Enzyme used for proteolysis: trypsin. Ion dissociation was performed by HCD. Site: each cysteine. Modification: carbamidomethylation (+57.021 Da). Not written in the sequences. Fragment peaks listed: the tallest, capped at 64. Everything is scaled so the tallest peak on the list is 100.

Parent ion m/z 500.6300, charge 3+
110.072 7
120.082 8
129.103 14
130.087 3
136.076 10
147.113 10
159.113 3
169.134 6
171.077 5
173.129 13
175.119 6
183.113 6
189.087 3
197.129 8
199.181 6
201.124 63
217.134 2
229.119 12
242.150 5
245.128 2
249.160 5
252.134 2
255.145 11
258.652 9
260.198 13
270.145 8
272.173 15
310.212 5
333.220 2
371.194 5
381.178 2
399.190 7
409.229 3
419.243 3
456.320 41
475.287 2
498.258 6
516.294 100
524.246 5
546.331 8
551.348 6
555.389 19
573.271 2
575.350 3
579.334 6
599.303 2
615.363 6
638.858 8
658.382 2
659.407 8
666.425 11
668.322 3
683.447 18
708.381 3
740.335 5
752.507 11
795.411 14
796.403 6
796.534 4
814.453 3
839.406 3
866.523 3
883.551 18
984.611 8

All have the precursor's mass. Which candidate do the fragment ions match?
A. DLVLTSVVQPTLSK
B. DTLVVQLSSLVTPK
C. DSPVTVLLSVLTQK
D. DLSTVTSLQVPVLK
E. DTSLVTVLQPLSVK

D.

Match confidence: 0.99
Ion assignments:
129.10	y1-H2O
130.09	y1-NH3
147.11	y1
201.12	a2
229.12	b2
260.20	y2
310.21	internal PVL
399.19	b4-H2O
456.32	y4
498.26	b5-H2O
555.39	y5
599.30	b6-H2O
666.43	y6-NH3
683.45	y6
796.53	y7
984.61	y9